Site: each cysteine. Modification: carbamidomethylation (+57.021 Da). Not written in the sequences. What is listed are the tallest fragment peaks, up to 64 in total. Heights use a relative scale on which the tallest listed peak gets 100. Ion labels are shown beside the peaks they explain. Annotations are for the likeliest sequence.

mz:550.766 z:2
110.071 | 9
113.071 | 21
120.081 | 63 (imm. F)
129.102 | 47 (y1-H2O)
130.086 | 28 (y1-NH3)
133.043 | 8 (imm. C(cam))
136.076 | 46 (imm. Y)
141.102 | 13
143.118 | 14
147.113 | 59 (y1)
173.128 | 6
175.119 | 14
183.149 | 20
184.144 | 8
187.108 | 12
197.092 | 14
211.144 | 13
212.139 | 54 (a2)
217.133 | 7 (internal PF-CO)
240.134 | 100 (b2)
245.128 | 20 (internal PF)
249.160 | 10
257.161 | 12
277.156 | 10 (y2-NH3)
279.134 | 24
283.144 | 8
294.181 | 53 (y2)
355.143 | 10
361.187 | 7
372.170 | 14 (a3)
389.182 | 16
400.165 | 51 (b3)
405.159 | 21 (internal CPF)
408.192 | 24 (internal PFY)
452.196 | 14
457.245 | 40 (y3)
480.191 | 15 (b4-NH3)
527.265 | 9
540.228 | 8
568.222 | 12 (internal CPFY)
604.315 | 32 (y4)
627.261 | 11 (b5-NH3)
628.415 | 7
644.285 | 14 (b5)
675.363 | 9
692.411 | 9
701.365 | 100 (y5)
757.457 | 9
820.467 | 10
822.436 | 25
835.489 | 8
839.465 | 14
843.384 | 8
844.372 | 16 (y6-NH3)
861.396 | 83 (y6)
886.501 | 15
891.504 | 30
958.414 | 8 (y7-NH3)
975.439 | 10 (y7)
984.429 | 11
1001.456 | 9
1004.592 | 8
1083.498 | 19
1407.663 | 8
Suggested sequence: [Delta:H(2)C(2)]-VNCPFYFK
Est. probability: 90%
PTMs: an acetaldehyde adduct on the N-terminus
Monoisotopic mass: 1099.5161 Da
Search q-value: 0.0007

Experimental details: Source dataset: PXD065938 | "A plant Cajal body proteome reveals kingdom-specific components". Sample species: Nicotiana benthamiana. The study isolates plant Cajal bodies from Nicotiana benthamiana leaves by fluorescence-activated nuclei and particle sorting of coilin-GFP-labelled particles and profiles them by label-free proteomics against nuclear input and negative-control samples. TurboID proximity labelling with Cajal body proteins as baits, against free TurboID, complements the isolated proteome. The deposited runs are search-engine peak list partitions, each pooling spectra from all samples of one experiment. Conditions of this sample: material: leaf nuclear fractions and isolated Cajal bodies; extract: fluorescence-activated sorted nuclei and particles, crosslink reversed; method: label-free, Orbitrap Exploris 480, top20 HCD; pooled peak list. The proteins had been digested by trypsin. The peak lists were processed by MaxQuant, which moves fragments of known charge to their 1+ m/z.